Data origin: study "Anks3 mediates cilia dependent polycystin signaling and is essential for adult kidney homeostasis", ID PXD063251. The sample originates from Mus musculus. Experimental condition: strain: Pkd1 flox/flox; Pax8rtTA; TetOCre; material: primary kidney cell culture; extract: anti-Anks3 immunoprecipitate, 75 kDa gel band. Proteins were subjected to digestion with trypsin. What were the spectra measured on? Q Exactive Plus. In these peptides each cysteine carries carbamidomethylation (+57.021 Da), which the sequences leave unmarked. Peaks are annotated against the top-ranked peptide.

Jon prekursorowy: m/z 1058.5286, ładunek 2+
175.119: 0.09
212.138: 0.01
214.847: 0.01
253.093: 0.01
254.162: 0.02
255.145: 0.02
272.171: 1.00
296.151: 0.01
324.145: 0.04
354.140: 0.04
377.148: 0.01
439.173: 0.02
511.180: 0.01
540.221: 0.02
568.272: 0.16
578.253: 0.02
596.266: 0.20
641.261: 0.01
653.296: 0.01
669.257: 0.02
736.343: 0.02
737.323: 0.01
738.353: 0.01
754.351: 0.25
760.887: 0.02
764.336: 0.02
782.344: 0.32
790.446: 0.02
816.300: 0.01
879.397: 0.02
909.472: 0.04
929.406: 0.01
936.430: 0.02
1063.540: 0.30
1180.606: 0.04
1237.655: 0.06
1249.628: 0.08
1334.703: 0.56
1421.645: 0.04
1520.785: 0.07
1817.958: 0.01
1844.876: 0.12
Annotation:
* 175.119 = y1
* 253.093 = int. DH
* 254.162 = y2-H2O
* 255.145 = y2-NH3
* 272.171 = y2
* 296.151 = int. HW-CO
* 324.145 = int. HW
* 354.140 = int. TDH
* 439.173 = int. DHW
* 540.221 = int. TDHW
* 568.272 = a5
* 578.253 = b5-H2O
* 596.266 = b5
* 754.351 = a6
* 760.887 = y15²⁺
* 764.336 = b6-H2O
* 782.344 = b6
* 879.397 = b7
* 1237.655 = y13
* 1334.703 = y14
* 1520.785 = y15
* 1844.876 = b18
ID: IETDHWPGPPSLAAVGTDPR (very likely)
Mods: none
Theoretical neutral mass: 2115.0385 Da
Matched intensity: 81%
Backbone bonds with an ion: 5 of 19
Source protein: Actin-binding LIM protein 1 (Ablim1, Q8K4G5)
Position in protein: 648-667
Organism: Mus musculus
Order not shown by the fragments: I1-H5, G8-D18